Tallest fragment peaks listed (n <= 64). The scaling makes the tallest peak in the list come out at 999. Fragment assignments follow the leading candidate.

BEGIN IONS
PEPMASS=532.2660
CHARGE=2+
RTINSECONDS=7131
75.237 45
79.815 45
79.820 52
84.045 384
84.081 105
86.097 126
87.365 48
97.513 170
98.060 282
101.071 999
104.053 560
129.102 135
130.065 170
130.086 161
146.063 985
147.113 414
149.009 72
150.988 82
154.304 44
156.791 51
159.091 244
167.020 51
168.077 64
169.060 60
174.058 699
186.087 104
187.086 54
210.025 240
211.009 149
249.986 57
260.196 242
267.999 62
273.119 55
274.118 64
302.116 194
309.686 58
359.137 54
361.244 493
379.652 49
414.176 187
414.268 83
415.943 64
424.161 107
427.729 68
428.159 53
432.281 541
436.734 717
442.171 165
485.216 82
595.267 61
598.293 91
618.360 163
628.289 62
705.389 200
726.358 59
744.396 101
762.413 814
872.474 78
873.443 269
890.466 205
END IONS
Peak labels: imm(Q-NH3) (84.045), imm(K-NH3) (84.081), imm(L/I) (86.097), imm(Q) (101.071), imm(M) (104.053), y1-H2O (129.102), y1-NH3 (130.086), a1 (146.063), y1 (147.113), imm(W) (159.091), b1 (174.058), int QG (186.087), y2 (260.196), int QGS (273.119), a2 (274.118), b2 (302.116), y5 2+ (309.686), b3 (359.137), y3 (361.244), y4-H2O (414.268), b4-H2O (428.159), y4 (432.281), y8-H2O 2+ (436.734), y5 (618.360), y6 (705.389), y7-H2O (744.396), y7 (762.413), y8-NH3 (873.443), y8 (890.466)
What it could be:
#1 [Acetyl]-MQGSWATLK, confident, 99%
Formula: C47H74N12O14S; Monoisotopic mass: 1062.5168 Da; Explained intensity: 76%; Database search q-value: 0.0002; Residues whose order the peaks leave open: none

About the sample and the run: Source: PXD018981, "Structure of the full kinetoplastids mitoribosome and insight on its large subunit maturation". Species in the dataset: Leishmania tarentolae and Trypanosoma cruzi cruzi. The proteins underwent trypsin digestion. The peptides were measured on Q Exactive.